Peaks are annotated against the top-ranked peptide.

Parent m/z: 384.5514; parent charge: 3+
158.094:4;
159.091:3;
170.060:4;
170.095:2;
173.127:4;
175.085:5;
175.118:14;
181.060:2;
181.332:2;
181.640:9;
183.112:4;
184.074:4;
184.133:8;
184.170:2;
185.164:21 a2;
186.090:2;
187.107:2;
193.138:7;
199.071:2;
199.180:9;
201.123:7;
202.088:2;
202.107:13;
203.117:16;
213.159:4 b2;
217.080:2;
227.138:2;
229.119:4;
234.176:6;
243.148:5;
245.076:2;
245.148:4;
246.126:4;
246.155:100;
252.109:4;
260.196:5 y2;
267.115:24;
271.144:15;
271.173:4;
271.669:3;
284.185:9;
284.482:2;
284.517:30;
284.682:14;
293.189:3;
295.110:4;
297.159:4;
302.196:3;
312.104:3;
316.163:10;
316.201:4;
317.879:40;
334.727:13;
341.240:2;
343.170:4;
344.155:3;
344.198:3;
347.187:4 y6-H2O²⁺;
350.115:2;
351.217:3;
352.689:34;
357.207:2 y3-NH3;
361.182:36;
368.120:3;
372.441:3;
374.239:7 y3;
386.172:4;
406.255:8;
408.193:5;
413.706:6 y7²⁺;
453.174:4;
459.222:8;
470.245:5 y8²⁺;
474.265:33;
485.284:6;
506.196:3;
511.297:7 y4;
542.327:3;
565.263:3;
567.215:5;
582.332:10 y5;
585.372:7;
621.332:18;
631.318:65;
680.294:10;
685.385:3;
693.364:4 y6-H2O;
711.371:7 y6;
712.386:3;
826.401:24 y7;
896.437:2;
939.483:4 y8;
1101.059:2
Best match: VILDEAHNIK
Estimated confidence: high, 90%
Modified residues: none
Explained intensity: 13%
Observed mass: 1150.632 Da
Residues the ladder does not order: V1-I2, I9-K10

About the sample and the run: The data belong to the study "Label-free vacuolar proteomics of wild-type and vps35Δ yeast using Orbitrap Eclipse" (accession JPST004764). The analysed material came from Saccharomyces cerevisiae. Recorded for this sample: strain: BY4741; material: isolated vacuoles; genotype: vps35 deletion; time: stationary phase. Protease for the digest: trypsin. Note that the data were acquired on Orbitrap Eclipse with HCD fragmentation.